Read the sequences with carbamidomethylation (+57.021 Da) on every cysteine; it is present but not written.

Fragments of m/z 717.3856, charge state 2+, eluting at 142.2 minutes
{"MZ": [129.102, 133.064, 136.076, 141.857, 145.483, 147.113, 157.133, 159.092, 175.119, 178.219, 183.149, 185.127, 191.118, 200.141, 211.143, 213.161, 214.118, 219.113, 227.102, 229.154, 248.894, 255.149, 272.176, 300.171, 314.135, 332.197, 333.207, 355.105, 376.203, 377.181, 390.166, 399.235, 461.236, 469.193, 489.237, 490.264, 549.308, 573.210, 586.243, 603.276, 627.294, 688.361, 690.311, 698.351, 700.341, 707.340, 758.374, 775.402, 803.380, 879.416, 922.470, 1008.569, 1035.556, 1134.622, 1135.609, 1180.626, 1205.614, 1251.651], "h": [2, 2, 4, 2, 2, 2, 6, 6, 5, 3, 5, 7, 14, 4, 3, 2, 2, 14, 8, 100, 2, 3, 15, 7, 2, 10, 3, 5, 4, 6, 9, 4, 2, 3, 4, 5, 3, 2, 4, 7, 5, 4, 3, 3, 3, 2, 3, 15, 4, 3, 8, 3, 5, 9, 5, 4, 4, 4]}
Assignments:
imm(Y)	136.076
int(LA-CO)	157.133
int(LA)	185.127
a2	191.118
y2-H2O	211.143
int(VN)	214.118
b2	219.113
int(PE)	227.102
y2	229.154
int(SPE)	314.135
b3	332.197
int(YVN)	377.181
int(PEY)	390.166
b5	490.264
int(PEYVN)	603.276
b7-H2O	698.351
b8	879.416
b11	1205.614
Putative IDs:
  AFLASPEYVNLPI [75%]
  anything else [25%]
Neutral mass: 1432.757 Da

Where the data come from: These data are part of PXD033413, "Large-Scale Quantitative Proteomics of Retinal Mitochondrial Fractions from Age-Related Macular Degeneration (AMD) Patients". Species: Homo sapiens. Experimental condition: material: retinal pigment epithelium, organelle-enriched fraction; clinical group: early AMD (Minnesota Grading System stage 2). The protease used was trypsin. Measurements were performed with Orbitrap Fusion Lumos as the instrument.